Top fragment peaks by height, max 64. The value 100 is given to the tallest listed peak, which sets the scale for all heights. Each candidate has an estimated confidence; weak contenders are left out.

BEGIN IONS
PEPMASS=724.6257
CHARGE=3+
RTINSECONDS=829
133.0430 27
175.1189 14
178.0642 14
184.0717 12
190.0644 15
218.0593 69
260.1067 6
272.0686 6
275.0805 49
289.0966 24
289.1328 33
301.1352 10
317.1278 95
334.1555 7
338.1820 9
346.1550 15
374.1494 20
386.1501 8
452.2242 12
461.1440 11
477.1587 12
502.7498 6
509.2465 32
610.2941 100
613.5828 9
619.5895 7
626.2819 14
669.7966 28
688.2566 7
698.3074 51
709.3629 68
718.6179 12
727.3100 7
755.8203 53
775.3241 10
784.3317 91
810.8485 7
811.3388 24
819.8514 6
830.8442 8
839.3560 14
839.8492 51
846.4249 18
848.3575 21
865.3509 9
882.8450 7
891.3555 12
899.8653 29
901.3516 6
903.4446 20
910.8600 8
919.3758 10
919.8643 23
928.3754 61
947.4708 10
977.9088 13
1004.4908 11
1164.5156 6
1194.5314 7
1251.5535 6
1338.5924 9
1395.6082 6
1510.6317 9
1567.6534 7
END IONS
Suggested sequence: C(cam)GVC(cam)QGDGSSC(cam)TH(cam)VTGNYR (75%)
Observed mass: 2170.855 Da
Fragment matches: 133.0430 is a1+; 175.1189 is y1+; 190.0644 is a2+; 218.0593 is b2+; 260.1067 is int(VC(cam)); 289.0966 is int(C(cam)Q); 289.1328 is a3+; 317.1278 is b3+; 338.1820 is y2+; 452.2242 is y3+; 461.1440 is int(C(cam)QGD); 477.1587 is b4+; 502.7498 is y8++; 509.2465 is y4+; 610.2941 is y5+; 626.2819 is y10++; 669.7966 is y11++; 698.3074 is y12++; 709.3629 is y6+; 718.6179 is prec-H2O+++; 755.8203 is y13++; 775.3241 is y14-H2O++; 784.3317 is y14++; 839.3560 is y15-H2O++; 839.8492 is y15-NH3++; 848.3575 is y15++; 903.4446 is y7+; 919.3758 is y16-H2O++; 919.8643 is y16-NH3++; 928.3754 is y16++; 977.9088 is y17++; 1004.4908 is y8+; 1164.5156 is y9+; 1251.5535 is y10+; 1338.5924 is y11+; 1395.6082 is y12+; 1510.6317 is y13+; 1567.6534 is y14+

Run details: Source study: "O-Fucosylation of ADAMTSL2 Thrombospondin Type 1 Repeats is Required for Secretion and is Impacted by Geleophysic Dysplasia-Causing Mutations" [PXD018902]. organism=Mus musculus. The protease here was trypsin. The measurements used Q Exactive as the mass spectrometer and HCD for fragmentation.